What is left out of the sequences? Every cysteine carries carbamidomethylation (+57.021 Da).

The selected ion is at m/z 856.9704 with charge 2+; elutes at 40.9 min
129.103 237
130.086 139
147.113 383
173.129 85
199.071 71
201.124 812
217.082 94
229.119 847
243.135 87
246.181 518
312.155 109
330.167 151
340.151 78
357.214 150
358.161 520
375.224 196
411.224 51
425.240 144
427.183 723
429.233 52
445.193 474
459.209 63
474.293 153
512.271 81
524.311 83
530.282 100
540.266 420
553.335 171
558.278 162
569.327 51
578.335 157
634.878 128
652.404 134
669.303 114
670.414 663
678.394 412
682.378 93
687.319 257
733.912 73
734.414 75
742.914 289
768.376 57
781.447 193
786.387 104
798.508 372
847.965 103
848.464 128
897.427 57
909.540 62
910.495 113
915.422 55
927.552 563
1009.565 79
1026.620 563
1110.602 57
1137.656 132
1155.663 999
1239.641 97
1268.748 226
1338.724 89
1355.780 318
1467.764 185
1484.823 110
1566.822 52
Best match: DLESIEVEKPVVEVK
Reliability: 99%
Chemical formula: C76H129N17O27
Error: +1.1 ppm
Explained intensity: 92%
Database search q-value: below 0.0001
Source protein: Trigger factor (tig, Q7N0L2)
Organism: Photorhabdus laumondii
Observed mass: 1711.926 Da
Order taken from the database: D1-L2, P10-V11
Labelled peaks: {"y1-H2O": 129.10, "y1-NH3": 130.09, "y1": 147.11, "int. ES-H2O": 199.07, "a2": 201.12, "int. ES": 217.08, "b2": 229.12, "int. LE": 243.14, "y2": 246.18, "a3": 330.17, "b3-H2O": 340.15, "y3-H2O": 357.21, "b3": 358.16, "y3": 375.22, "int. PVVE": 425.24, "b4-H2O": 427.18, "int. SIEV": 429.23, "b4": 445.19, "int. ESIE": 459.21, "y4": 474.29, "int. PVVEV": 524.31, "a5": 530.28, "b5-H2O": 540.27, "b5": 558.28, "y10-H2O++": 569.33, "y10++": 578.34, "y11++": 634.88, "y6-H2O": 652.40, "b6-H2O": 669.30, "y6": 670.41, "y12++": 678.39, "b6": 687.32, "y13-H2O++": 733.91, "y13-H2O++ 13C": 734.41, "y13++": 742.91, "b7-H2O": 768.38, "b7": 786.39, "y7": 798.51, "precursor-H2O++": 847.97, "precursor-NH3++": 848.46, "b8-H2O": 897.43, "y8-H2O": 909.54, "y8": 927.55, "y9": 1026.62, "y10-H2O": 1137.66, "y10": 1155.66, "b11": 1239.64, "y11": 1268.75, "b12": 1338.72, "y12": 1355.78, "b13": 1467.76, "y13": 1484.82, "b14": 1566.82}

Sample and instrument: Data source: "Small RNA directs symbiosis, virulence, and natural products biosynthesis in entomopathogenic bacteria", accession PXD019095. The sample derives from Photorhabdus laumondii. The enzyme used for digestion was trypsin. Data were collected on Q Exactive.